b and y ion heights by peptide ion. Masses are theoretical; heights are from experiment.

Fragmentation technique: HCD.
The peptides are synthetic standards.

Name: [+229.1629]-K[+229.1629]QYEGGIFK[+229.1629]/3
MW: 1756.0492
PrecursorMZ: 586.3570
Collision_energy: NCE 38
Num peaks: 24
294.218 26 b1 2+
358.247 58 b2 2+
376.276 68 y1
439.779 47 b3 2+
504.300 100 b4 2+
523.344 94 y2
532.811 31 b5 2+
561.321 87 b6 2+
587.428 20 b1
617.863 63 b7 2+
636.428 18 y3
691.398 30 b8 2+
693.450 28 y4
715.487 7 b2
750.471 93 y5
878.550 6 b3
879.514 39 y6
1007.593 8 b4
1042.577 19 y7
1064.614 6 b5
1121.635 17 b6
1170.636 15 y8
1234.720 10 b7
1381.788 5 b8

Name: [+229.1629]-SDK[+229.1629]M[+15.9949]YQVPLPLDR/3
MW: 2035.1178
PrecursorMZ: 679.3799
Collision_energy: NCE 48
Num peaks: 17
175.119 100 y1
290.146 8 y2
317.202 11 b1
395.247 18 b3 2+
403.230 3 y3
432.229 48 b2
468.765 7 b4 2+
500.283 27 y4
550.809 2 y9 2+
613.367 4 y5
614.326 8 b6 2+
663.860 2 b7 2+
710.420 29 y6
789.487 3 b3
809.488 7 y7
937.547 3 y8
1100.610 2 y9

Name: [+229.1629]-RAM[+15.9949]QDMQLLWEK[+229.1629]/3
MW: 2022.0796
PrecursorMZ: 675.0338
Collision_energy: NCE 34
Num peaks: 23
193.639 1 b1 2+
302.676 2 b3 2+
346.202 8 y3 2+
376.276 50 y1
386.271 2 b1
402.744 1 y4 2+
424.218 37 b5 2+
489.739 8 b6 2+
505.318 73 y2
553.768 73 b7 2+
610.310 49 b8 2+
666.852 26 b9 2+
691.398 100 y3
759.892 3 b10 2+
804.482 35 y4
824.413 2 b11 2+
847.429 4 b5
917.566 11 y5
978.470 2 b6
1106.528 4 b7
1176.665 5 y7
1219.612 3 b8
1332.697 2 b9

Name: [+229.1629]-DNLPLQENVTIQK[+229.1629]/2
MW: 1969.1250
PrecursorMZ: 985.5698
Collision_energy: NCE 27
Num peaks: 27
345.197 32 b1
376.276 29 y1
459.240 28 b2
504.334 35 y2
572.324 100 b3
617.418 16 y3
669.377 5 b4
699.911 8 y10 2+
718.466 28 y4
756.453 3 y11 2+
782.461 16 b5
813.475 1 y12 2+
817.534 7 y5
910.520 16 b6
931.577 18 y6
1039.562 15 b7
1060.620 17 y7
1153.605 9 b8
1188.679 13 y8
1252.673 15 b9
1301.763 5 y9
1353.721 10 b10
1398.815 78 y10
1466.805 11 b11
1511.899 6 y11
1594.864 8 b12
1625.942 14 y12